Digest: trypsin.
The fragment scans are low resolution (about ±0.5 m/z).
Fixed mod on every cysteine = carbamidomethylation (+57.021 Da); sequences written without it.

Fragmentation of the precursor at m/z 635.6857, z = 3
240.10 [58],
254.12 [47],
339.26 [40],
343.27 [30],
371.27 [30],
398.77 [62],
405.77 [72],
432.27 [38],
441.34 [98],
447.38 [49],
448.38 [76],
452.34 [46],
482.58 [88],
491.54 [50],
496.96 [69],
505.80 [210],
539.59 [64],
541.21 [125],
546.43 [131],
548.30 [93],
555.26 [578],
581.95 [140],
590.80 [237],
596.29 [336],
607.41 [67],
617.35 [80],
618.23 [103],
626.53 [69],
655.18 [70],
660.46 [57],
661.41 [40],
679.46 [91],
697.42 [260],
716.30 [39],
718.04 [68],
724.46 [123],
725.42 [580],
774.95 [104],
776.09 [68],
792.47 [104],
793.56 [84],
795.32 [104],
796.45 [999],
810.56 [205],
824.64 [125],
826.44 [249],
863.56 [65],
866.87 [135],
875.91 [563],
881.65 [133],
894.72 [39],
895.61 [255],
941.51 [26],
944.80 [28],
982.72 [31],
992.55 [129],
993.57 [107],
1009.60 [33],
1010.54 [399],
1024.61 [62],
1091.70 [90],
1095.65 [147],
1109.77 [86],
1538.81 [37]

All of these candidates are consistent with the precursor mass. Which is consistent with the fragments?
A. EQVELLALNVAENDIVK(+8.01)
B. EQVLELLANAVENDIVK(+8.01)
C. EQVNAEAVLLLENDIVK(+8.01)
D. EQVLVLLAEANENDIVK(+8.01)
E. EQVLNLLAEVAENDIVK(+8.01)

Candidate E. Matching the b and y ions to the spectrum gives 14 for A, 13 for B, 10 for C, 10 for D and 21 for E.

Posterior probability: 99%
Ions assigned: 254.12 y2 | 596.29 y5 | 725.42 y6 | 796.45 y7 | 398.77 y7^2+ | 895.61 y8 | 448.38 y8^2+ | 1024.61 y9 | 1095.65 y10 | 548.30 y10^2+ | 774.95 y14^2+ | 824.64 y15^2+ | 697.42 b6 | 810.56 b7 | 405.77 b7^2+ | 881.65 b8 | 441.34 b8^2+ | 1010.54 b9 | 505.80 b9^2+ | 1109.77 b10 | 555.26 b10^2+ | 590.80 b11^2+ | 1538.81 b14 | 826.44 b15^2+ | 875.91 b16^2+ | 240.10 b2-18 | 339.26 b3-18 | 452.34 b4-18 | 679.46 b6-18 | 792.47 b7-18 | 863.56 b8-18 | 432.27 b8-18^2+ | 992.55 b9-18 | 496.96 b9-18^2+ | 1091.70 b10-18 | 546.43 b10-18^2+ | 581.95 b11-18^2+